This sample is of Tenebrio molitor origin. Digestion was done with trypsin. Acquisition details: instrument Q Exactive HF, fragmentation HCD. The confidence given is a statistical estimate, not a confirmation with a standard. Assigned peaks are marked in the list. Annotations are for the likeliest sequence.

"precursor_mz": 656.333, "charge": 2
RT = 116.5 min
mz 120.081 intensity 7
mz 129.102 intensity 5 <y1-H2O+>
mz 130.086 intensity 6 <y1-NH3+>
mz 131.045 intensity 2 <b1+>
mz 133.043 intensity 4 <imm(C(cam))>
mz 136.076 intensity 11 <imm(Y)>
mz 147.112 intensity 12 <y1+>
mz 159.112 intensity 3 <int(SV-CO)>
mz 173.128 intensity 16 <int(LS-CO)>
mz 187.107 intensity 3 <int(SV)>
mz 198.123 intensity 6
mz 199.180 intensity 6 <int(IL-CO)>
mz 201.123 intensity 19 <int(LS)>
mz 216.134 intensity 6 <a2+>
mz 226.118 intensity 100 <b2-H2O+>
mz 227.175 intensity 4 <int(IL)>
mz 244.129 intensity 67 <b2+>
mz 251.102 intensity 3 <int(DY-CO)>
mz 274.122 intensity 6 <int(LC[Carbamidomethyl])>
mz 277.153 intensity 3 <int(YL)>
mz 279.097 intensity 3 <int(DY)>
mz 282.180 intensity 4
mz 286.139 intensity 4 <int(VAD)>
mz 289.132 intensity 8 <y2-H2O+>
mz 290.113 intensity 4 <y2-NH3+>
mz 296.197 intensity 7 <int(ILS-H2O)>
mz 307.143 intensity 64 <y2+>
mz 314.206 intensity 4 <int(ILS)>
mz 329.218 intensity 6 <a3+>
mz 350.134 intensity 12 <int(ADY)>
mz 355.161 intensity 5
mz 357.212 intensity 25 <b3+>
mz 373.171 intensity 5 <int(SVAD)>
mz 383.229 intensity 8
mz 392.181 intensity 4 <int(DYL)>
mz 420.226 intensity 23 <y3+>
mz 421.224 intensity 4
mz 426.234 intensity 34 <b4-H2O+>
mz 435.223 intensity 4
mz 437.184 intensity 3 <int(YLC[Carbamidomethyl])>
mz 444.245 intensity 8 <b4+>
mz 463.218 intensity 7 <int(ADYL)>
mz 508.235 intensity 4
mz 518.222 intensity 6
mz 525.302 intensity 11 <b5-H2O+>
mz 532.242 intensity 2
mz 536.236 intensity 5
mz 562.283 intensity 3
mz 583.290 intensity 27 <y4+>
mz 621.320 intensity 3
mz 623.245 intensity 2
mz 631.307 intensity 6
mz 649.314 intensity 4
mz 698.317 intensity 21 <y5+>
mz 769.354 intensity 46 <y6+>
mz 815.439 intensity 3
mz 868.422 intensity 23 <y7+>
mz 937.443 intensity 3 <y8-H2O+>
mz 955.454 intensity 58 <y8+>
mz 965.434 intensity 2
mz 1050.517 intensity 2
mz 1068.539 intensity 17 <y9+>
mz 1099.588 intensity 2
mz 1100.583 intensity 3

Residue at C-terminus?
Residue: lysine (K).

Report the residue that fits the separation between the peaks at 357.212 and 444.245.
Between the peaks lies a gap of 87.033, matching serine (S), for which the residue mass is 87.032.

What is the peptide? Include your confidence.
[Carbamyl]-SILSVADYLC[Carbamidomethyl]K - 90%